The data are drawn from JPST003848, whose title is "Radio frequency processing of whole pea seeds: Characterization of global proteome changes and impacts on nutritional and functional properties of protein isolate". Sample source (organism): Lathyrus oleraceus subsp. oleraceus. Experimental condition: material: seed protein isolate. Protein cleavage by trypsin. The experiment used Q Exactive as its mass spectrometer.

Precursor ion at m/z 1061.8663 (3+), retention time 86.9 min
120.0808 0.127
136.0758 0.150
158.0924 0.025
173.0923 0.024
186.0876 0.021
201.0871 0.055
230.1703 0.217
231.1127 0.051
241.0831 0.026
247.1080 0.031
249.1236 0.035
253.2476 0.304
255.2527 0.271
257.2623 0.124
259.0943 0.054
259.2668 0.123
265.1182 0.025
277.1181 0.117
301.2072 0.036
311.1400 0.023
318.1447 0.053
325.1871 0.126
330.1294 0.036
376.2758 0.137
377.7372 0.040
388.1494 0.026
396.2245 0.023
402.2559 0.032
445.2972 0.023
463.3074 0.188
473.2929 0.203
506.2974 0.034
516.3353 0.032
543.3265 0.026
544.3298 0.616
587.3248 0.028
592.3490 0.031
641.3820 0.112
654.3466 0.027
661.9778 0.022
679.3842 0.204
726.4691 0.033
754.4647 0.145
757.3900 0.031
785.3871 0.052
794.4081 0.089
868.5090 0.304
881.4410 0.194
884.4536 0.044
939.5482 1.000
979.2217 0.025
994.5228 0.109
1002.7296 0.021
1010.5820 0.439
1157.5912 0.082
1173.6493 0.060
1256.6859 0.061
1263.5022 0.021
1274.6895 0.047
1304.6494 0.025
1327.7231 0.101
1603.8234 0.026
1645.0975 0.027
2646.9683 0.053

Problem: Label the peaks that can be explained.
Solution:
- 376.2758: y1
- 463.3074: y2
- 592.3490: y3
- 679.3842: y4
- 794.4081: y5
- 881.4410: y6
- 994.5228: y7
- 1157.5912: y8
- 1304.6494: y9
- 301.2072: b1
- 402.2559: b2
- 473.2929: b3
- 544.3298: b4
- 641.3820: b5
- 754.4647: b6
- 868.5090: b7
- 939.5482: b8
- 1010.5820: b9
- 1173.6493: b10
- 1274.6895: b11
- 1603.8234: b14
- 1256.6859: b11-H2O
- 1327.7231: b12-H2O
- 445.2972: a3
- 516.3353: a4
- 726.4691: a6
- 158.0924: internal NA-CO
- 173.0923: internal TA
- 186.0876: internal NA
- 201.0871: internal AE
- 241.0831: internal EE-H2O
- 247.1080: internal YT-H2O
- 249.1236: internal EF-CO
- 259.0943: internal EE
- 265.1182: internal YT
- 277.1181: internal EF
- 311.1400: internal FY
- 325.1871: internal PLN
- 330.1294: internal AEE
- 396.2245: internal APLN
- 120.0808: imm. F
- 136.0758: imm. Y
- 230.1703: tag ion

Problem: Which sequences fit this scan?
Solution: {"[+229.1629]-ATAAPLNAAYTAEEFEFYLSDSESK[+229.1629]": "firm, 99%"}

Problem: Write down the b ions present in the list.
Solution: b1, b2, b3, b4, b5, b6, b7, b8, b9, b10, b11 and b14.